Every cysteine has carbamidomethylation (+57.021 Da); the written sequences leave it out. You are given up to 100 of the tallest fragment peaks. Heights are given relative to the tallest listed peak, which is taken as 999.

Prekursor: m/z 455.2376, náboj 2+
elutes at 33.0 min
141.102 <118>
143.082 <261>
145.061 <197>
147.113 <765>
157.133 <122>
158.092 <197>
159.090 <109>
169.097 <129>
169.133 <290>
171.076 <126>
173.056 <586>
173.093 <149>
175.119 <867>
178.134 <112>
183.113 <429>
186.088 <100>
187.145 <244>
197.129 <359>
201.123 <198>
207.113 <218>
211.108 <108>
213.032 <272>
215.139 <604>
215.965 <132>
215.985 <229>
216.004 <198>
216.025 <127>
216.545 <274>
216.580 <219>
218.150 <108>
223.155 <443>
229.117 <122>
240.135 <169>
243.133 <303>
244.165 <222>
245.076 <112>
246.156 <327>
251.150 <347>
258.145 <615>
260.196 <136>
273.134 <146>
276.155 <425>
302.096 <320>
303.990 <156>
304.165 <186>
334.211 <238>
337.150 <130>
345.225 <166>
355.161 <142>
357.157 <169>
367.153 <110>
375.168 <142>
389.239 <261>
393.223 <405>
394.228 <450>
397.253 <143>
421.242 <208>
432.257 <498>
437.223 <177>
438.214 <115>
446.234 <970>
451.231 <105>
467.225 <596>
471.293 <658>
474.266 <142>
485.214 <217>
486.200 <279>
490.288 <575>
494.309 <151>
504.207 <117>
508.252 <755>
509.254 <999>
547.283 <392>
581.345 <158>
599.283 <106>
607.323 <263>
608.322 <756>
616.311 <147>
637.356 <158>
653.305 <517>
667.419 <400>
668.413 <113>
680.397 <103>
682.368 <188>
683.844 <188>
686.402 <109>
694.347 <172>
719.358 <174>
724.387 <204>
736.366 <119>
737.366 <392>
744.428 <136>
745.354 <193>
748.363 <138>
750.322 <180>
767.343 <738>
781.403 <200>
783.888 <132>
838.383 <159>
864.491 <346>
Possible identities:
  QGSFTIEK (confidence 99%)
Error: +0.3 ppm
Share of listed intensity explained: 18%
Backbone bonds with an ion: 7 of 7
Protein match: Centrosomal protein of 170 kDa (CEP170, A0A3Q1MBV9)
Order not fixed by the main ion series: none
Explained peaks:
- y1+, 147.113
- a2+, 158.092
- b2+, 186.088
- y2-H2O+, 258.145
- y2+, 276.155
- y3+, 389.239
- precursor-H2O++, 446.234
- y4+, 490.288
- b5-NH3+, 504.207
- b6-H2O+, 616.311
- y5+, 637.356
- y6+, 724.387
- b7-H2O+, 745.354
- y7+, 781.403

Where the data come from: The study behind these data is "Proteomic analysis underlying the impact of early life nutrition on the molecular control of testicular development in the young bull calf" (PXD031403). Sample source (organism): Bos taurus. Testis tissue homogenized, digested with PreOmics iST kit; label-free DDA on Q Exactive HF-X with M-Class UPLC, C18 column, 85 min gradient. Recorded for this sample: material: testes parenchyma. Digestion of the proteins employed trypsin. Tandem mass spectra were obtained by HCD.